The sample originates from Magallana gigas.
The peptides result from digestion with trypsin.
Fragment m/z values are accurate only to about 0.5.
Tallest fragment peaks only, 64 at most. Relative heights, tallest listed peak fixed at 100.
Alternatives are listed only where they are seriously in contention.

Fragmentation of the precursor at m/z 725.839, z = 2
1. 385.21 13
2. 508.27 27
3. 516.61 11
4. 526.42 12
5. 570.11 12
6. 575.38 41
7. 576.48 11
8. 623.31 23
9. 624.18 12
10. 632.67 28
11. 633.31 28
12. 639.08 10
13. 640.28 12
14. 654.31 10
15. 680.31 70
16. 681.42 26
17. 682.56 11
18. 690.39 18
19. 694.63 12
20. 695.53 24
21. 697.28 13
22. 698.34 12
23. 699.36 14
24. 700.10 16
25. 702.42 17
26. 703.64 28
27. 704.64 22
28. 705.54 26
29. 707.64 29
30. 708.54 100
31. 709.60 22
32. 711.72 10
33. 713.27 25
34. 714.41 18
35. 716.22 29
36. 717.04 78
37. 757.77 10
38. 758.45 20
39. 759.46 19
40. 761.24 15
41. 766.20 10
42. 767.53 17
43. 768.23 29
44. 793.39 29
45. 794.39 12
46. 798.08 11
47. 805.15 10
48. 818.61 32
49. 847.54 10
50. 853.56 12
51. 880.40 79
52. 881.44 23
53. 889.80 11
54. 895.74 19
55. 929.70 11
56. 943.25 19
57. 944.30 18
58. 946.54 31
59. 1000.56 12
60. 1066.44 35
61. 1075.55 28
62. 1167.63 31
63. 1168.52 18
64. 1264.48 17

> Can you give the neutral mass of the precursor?
1449.663 Da, calculated as (m/z − 1.00728) × 2.

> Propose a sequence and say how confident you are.
1. WPTWSLGDEMTK (confidence 0.99)

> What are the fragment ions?
880.40: y8, 717.04: parent-18(2+), 680.31: y6, 575.38: y10-18(2+), 1066.44: y9, 1167.63: y10, 793.39: y7, 508.27: y4, 681.42: y6 M+1, 623.31: y5, 881.44: y8 M+1, 1168.52: y10 M+1, 1264.48: y11, 385.21: b3, 624.18: y5 M+1, 794.39: y7 M+1, 640.28: b5-18

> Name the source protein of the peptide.
Neutral and basic amino acid transport protein rBAT (CGI_10008705, K1PSG6), residues 403 to 414; the same sequence is also encoded elsewhere (other genes: 3).

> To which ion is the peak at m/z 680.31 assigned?
The ion y6 gives the peak at m/z 680.31; it corresponds to the last 6 residues (GDEMTK), charge 1+.